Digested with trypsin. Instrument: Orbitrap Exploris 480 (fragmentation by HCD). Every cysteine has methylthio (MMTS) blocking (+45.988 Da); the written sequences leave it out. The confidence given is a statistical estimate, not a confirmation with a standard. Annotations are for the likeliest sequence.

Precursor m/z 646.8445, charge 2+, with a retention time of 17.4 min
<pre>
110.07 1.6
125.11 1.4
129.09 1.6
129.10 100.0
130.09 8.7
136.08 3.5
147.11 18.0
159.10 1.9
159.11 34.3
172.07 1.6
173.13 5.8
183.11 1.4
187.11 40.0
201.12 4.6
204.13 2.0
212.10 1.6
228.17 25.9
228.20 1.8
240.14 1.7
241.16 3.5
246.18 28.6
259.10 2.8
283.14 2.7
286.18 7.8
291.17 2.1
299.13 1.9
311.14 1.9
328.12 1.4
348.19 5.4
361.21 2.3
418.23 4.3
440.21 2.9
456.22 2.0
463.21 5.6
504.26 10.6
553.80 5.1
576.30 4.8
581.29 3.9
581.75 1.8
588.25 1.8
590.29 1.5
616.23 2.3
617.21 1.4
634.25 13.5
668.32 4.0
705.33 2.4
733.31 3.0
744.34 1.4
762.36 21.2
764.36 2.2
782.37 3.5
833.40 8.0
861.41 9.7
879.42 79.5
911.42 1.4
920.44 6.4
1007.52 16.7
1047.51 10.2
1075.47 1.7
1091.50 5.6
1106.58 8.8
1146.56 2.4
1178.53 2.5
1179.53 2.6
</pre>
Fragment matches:
y1-H2O 129.10
y8 879.42
b2 187.11
a2 159.11
y2 246.18
y2-H2O 228.17
y1 147.11
y9 1007.52
internal PNSYGD 634.25
y9++ 504.26
b10 1047.51
y8-H2O 861.41
y10 1106.58
y1-NH3 130.09
b3 286.18
b7-NH3++ 348.19
y10++ 553.80
y4 418.23
y6 668.32
y5 581.29
imm(Y) 136.08
y7 782.37
y8++ 440.21
y3 361.21
y7-H2O 764.36
internal PNS 299.13
internal PN 212.10
Top hit: SVVKPNSYGDVK (0.99)
PTMs: none; Precursor error: -2.1 ppm; Intensity explained: 79%; Backbone bonds with an ion: 10 of 11; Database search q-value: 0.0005; Observed mass: 1291.674 Da; Order taken from the database: S1-V2